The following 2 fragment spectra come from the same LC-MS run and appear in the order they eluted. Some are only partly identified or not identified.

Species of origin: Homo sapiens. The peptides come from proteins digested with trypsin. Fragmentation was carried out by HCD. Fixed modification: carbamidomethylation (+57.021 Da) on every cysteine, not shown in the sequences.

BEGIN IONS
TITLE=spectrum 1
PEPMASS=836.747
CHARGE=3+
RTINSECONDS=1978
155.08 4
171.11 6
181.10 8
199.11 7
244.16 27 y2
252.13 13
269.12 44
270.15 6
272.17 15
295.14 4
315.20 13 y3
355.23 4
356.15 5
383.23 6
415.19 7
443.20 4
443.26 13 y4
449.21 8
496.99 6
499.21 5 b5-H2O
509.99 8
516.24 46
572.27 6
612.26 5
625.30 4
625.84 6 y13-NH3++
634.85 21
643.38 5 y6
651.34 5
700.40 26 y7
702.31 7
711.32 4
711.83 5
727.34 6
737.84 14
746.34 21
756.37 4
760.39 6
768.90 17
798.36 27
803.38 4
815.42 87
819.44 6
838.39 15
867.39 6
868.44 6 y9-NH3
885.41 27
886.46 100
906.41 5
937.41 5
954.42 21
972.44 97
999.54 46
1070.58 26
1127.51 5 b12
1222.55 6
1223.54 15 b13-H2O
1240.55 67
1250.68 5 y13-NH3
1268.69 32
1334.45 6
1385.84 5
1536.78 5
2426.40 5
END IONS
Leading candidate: (ac)-GTSQTPNASSPGNPTALANGTVQAPK
Match confidence: toss-up
Precursor neutral mass: 2507.219 Da

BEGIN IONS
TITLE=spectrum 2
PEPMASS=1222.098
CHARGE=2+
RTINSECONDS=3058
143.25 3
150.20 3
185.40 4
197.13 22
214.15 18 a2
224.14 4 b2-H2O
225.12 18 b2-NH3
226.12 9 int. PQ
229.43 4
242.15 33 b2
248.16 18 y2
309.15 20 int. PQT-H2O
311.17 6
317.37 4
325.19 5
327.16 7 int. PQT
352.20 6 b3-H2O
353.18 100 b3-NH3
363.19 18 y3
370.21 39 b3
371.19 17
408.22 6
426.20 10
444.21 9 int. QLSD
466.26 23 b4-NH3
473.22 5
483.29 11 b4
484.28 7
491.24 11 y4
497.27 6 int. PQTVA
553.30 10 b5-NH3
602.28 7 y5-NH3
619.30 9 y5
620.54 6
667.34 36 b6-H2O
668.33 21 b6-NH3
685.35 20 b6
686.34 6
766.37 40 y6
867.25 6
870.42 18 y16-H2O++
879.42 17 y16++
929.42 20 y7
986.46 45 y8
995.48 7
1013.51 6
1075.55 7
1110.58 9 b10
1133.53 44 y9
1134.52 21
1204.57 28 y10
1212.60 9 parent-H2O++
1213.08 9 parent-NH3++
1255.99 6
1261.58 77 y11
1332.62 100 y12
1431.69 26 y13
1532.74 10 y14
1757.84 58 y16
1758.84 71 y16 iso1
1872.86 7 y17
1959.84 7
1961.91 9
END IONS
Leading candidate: QLQLSDPQTVAGAFGYFQQDTK isolated at M+1
Match confidence: very likely
Share of listed intensity explained: 86%; Precursor neutral mass: 2442.181 Da (M+1 peak)